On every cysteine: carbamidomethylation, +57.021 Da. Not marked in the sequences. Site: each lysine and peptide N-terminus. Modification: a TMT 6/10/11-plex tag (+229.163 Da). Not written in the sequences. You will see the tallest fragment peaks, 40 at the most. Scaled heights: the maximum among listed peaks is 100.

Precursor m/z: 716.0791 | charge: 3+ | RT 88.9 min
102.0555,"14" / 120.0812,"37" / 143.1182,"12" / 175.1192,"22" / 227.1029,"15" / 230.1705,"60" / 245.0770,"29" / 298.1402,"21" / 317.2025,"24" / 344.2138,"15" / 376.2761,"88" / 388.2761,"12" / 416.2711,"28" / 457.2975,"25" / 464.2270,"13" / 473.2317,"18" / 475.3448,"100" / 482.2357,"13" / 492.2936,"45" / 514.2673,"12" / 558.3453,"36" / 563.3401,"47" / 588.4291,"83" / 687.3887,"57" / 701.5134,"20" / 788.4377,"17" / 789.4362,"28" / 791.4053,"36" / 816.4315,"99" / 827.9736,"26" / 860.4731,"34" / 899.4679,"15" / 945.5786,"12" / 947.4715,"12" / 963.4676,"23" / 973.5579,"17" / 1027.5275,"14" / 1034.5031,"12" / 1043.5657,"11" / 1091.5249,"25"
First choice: SVFPEAIIIRPSDIFGR (almost certain)
Mods: only the fixed ones; Intensity explained: 38%; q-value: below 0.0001; Measured neutral mass: 2145.215 Da
Peak labels:
175.1192  y1
492.2936  y4
791.4053  y7
317.2025  b1
416.2711  b2
563.3401  b3
789.4362  b5
860.4731  b6
973.5579  b7
827.9736  b13^2
1043.5657  y9-NH3
388.2761  a2
298.1402  int PEA
102.0555  Imm-E
120.0812  Imm-F
230.1705  whole tag
Probably co-isolated: NLTEEM[+15.9949]AGLDEIIVK (3+, m/z 717.07): y1 376.2761, b2 457.2975, y2 475.3448, b3 558.3453, y3 588.4291, b4 687.3887, y4 701.5134, b5 816.4315, y6 945.5786, b6 963.4676, b7 1034.5031, b8 1091.5249

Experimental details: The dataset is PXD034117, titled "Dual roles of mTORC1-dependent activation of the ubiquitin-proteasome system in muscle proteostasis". The sample was sourced from Mus musculus. Sample conditions: material: skeletal muscle. Proteolytic enzyme: trypsin. MS used: Q Exactive HF.